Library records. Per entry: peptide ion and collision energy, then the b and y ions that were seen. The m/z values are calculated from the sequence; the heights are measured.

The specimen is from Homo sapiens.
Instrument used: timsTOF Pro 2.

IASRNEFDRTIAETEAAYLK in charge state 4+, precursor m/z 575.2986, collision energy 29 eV
283.171 31 y5++
423.260 21 y3
494.297 18 y4
565.334 18 y5
595.799 26 b10++
605.322 41 y11++
652.341 27 b11++
671.347 31 b6
687.860 100 b12++
694.377 31 y6
740.886 36 y13++
752.381 20 b13++
795.425 16 y7
802.905 33 b14++
867.426 25 b15++
924.467 36 y8
938.463 35 b17++
1019.995 29 b18++

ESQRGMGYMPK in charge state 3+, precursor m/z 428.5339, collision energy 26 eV
244.166 100 y2
375.206 48 y3
470.231 52 y8++
534.260 49 y9++
558.263 22 b5
577.776 97 y10++
595.291 54 y5
726.331 37 y6
746.325 20 b7
783.353 32 y7
909.388 28 b8
1040.429 23 b9

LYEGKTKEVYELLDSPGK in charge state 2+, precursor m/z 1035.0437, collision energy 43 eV
301.187 99 y3
388.219 100 y4
1048.567 76 b9
1340.673 10 b11
1478.774 31 y13
1566.841 49 b13

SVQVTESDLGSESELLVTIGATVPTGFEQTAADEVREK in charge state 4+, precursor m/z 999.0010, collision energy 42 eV
315.166 5 b3
509.762 61 y9++
515.282 32 b5
644.325 42 b6
731.357 63 b7
839.408 72 y15++
888.942 42 y16++
917.469 24 y8
939.466 39 y17++
959.468 39 b9
974.984 100 y18++
1003.495 64 y19++
1060.037 66 y20++
1103.521 37 b11
1110.561 48 y21++
1160.095 63 y22++
1273.179 48 y24++
1381.216 32 y26++
1448.639 26 b14

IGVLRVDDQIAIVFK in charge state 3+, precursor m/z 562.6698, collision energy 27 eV
270.181 31 b3
294.181 17 y2
393.250 17 y3
434.748 26 b8++
498.777 26 b9++
506.334 30 y4
539.366 51 b5
555.319 25 b10++
577.371 47 y5
590.838 28 b11++
638.435 14 b6
647.380 29 b12++
690.455 13 y6
708.914 33 y12++
753.462 23 b7
758.448 27 y13++
786.959 100 y14++
868.489 23 b8
933.540 12 y8
996.547 18 b9
1180.668 14 b11

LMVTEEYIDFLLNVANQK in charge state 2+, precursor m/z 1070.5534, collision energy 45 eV
245.132 46 b2
275.171 80 y2
344.200 15 b3
389.214 78 y3
445.248 51 b4
460.251 100 y4
559.320 64 y5
574.291 78 b5
673.363 58 y6
703.333 22 b6
786.447 25 y7
866.396 47 b7
899.531 42 y8
979.480 35 b8
1046.599 74 y9
1094.507 48 b9
1161.626 49 y10
1241.576 26 b10
1274.710 35 y11
1354.660 5 b11
1437.774 12 y12
1695.859 15 y14

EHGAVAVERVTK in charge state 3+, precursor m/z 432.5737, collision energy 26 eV
248.160 77 y2
267.109 77 b2
316.690 93 y5++
324.130 47 b3
395.167 40 b4
401.743 85 y7++
451.277 58 y8++
494.236 45 b5
503.330 74 y4
515.306 87 y10++
524.780 59 b10++
565.273 59 b6
575.304 48 b11++
583.836 78 y11++
632.373 68 y5
664.341 43 b7
731.441 100 y6
802.478 99 y7
901.547 64 y8

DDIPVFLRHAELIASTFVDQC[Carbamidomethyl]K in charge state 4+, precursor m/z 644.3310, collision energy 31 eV
231.061 61 b2
344.145 5 b3
398.687 72 y6++
435.202 63 y3
441.198 6 b4
550.229 57 y4
582.812 78 b10++
647.333 93 b11++
649.297 100 y5
687.335 34 b6
703.875 97 b12++
760.417 64 b13++
795.936 5 b14++
796.366 66 y6
800.419 57 b7
839.452 71 b15++
897.413 48 y7
956.520 83 b8
963.510 69 b17++
984.445 46 y8
1055.483 46 y9